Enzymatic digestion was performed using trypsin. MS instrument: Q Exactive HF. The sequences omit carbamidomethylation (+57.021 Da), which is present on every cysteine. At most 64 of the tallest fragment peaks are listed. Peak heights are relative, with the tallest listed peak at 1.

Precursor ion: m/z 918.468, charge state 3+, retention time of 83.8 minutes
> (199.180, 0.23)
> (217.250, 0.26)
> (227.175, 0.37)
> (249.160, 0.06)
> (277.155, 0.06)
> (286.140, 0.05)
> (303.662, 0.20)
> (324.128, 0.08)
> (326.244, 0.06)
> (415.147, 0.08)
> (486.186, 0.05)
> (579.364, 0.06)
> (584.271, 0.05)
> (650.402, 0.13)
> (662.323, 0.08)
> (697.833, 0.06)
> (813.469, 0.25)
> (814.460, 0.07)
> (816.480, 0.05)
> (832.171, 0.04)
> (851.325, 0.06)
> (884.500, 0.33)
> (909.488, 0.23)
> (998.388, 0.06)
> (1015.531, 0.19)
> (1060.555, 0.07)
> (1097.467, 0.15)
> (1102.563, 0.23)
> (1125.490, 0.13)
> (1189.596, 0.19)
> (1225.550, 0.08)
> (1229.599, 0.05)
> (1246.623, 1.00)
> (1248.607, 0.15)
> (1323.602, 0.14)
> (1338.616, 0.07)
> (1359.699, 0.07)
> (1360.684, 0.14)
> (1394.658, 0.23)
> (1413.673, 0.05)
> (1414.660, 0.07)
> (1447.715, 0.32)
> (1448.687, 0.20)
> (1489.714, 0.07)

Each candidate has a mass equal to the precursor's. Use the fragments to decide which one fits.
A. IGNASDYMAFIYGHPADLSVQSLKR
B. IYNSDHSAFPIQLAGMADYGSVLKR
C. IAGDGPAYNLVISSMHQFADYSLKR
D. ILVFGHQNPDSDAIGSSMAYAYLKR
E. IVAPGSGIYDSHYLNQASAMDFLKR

ILVFGHQNPDSDAIGSSMAYAYLKR, labeled D. Counting the matched b and y ions gives 0 for A, 1 for B, 1 for C, 15 for D and 0 for E.

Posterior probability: 0.90
Peak assignments:
m/z 579.364: y4
m/z 650.402: y5
m/z 813.469: y6
m/z 884.500: y7
m/z 1015.531: y8
m/z 1102.563: y9
m/z 1189.596: y10
m/z 1246.623: y11
m/z 1359.699: y12
m/z 227.175: b2
m/z 326.244: b3
m/z 909.488: b8
m/z 662.323: b12^2
m/z 1394.658: b13
m/z 697.833: b13^2
m/z 1229.599: y11-17
m/z 1489.714: b14-18
m/z 199.180: a2
m/z 249.160: internal YL-28
m/z 277.155: internal YL
m/z 415.147: internal PDSD